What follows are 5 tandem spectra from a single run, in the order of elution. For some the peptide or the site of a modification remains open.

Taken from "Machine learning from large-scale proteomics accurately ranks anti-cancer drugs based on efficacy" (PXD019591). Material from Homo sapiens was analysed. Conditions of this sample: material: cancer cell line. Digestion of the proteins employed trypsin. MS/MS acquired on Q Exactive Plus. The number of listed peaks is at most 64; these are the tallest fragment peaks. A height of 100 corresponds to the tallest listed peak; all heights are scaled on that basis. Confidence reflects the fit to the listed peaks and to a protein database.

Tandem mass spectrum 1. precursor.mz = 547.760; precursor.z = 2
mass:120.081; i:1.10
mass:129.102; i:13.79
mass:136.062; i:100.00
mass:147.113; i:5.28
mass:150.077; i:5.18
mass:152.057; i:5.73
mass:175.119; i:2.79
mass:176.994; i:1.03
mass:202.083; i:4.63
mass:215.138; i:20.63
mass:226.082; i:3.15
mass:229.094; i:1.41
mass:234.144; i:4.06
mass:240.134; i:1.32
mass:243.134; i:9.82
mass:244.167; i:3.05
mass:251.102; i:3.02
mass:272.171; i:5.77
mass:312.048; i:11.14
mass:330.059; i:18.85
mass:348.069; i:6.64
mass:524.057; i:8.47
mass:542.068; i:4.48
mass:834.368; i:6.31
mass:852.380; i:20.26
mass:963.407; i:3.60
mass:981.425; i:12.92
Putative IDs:
1. LELS[Phospho]PDVNK, 0.65
2. LEGDM[Oxidation]SLADK, 0.10
The fragments do not clearly separate these candidates.
Peak annotations (best match):
| m/z | ion |
|---|---|
| 215.138 | a2 |
| 852.380 | y7 |
| 129.102 | y1-H2O |
| 981.425 | y8 |
| 243.134 | b2 |
| 834.368 | b7 |
| 147.113 | y1 |
| 963.407 | y8-H2O |

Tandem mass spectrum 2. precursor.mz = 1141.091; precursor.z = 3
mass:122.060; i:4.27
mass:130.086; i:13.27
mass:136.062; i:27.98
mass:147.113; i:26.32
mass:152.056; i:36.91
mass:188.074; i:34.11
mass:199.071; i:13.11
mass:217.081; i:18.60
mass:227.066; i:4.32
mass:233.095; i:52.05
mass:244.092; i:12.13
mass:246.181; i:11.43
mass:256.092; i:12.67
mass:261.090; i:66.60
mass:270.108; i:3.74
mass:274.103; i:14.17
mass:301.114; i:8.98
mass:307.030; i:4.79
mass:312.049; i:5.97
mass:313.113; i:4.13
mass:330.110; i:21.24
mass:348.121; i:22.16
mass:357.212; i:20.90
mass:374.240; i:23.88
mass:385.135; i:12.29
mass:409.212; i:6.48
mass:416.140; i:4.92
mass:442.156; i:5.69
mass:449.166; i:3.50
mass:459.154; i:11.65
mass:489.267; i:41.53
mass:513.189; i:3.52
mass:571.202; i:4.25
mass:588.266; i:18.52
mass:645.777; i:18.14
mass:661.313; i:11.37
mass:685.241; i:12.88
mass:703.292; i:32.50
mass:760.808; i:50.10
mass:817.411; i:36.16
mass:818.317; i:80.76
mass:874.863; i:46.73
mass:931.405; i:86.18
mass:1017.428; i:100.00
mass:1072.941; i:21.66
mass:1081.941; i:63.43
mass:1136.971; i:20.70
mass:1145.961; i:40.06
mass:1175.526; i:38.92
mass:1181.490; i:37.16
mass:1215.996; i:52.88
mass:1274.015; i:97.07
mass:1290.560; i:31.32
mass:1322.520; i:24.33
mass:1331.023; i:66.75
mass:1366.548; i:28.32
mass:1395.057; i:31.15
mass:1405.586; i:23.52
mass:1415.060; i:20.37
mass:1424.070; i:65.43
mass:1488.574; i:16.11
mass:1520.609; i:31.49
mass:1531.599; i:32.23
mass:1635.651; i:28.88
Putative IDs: unassigned

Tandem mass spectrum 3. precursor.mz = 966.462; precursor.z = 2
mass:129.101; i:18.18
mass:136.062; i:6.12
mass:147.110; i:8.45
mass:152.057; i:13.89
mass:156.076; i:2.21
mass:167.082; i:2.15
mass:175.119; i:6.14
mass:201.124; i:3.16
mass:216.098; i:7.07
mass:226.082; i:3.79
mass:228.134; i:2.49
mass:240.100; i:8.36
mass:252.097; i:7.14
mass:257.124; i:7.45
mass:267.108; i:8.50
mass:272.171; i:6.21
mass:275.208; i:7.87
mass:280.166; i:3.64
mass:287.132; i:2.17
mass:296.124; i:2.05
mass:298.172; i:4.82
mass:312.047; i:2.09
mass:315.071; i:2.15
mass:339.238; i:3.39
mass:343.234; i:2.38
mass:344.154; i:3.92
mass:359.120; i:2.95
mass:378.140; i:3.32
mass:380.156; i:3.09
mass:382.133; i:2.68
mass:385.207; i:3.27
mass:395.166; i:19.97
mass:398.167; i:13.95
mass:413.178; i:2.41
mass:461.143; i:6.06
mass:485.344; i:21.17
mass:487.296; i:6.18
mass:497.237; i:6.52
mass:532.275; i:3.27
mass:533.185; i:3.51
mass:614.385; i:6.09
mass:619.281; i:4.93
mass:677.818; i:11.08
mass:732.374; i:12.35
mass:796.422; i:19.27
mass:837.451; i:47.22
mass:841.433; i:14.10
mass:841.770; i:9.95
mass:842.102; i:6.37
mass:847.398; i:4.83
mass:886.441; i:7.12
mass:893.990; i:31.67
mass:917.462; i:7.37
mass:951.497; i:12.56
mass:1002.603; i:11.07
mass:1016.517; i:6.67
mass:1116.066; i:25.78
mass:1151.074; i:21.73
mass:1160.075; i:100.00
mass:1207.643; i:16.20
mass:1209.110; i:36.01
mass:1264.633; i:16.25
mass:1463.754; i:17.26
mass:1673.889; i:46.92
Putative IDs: unknown

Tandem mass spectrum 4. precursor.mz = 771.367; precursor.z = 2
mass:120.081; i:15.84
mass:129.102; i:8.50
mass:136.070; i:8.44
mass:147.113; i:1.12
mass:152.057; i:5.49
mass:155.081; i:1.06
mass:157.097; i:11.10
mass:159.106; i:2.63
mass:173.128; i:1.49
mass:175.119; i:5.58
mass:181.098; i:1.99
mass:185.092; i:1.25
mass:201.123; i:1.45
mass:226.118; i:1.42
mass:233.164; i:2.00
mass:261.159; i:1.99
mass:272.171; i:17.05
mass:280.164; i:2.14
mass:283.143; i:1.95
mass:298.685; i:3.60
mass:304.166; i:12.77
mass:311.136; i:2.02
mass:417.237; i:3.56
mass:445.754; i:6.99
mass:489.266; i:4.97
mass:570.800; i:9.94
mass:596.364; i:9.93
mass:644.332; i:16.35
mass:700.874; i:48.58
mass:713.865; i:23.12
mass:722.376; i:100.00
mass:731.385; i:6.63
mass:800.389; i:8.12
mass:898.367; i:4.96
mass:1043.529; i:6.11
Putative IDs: unassigned

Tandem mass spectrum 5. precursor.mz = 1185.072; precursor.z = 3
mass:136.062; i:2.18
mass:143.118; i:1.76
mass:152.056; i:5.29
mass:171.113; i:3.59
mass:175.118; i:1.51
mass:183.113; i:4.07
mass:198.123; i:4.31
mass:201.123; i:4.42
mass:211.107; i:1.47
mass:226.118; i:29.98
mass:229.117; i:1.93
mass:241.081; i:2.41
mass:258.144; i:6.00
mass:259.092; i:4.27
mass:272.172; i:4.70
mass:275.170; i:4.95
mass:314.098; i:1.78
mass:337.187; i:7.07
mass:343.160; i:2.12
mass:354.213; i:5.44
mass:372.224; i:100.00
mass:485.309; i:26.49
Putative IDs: no reliable match